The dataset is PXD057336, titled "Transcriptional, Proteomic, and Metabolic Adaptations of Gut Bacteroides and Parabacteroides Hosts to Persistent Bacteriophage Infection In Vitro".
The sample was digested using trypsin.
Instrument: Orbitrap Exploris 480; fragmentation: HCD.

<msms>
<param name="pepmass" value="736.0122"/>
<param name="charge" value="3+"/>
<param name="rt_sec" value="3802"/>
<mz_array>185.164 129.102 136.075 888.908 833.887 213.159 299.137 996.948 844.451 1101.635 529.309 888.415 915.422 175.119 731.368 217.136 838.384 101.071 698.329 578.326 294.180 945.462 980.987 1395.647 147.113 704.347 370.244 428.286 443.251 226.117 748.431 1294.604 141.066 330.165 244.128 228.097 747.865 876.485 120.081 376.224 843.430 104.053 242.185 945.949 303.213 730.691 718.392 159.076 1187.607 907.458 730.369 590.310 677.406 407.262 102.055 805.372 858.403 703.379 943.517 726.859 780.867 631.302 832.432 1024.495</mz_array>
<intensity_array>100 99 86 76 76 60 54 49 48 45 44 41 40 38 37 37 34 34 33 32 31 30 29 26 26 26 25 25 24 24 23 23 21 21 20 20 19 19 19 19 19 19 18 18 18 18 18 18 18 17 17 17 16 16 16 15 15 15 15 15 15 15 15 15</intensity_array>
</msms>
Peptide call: GTSALTDEEN[+0.9840]NQIKDEVWR
Certainty: moderate, 75%
Alternative assignments: GTSALTDEENN[+0.9840]QIKDEVWR (very weak, 15%)
Observed mass: 2205.015 Da
Peak assignments for the leading candidate:
175.12 → y(1)
704.35 → y(5)
832.43 → y(6)
1187.61 → y(9)
780.87 → y(12)++
838.38 → y(13)++
888.91 → y(14)++
945.46 → y(15)++
1024.50 → y(17)++
159.08 → b(2)
141.07 → b(2)-H2O
228.10 → b(3)-H2O
299.14 → b(4)-H2O
101.07 → imm Q
102.06 → imm E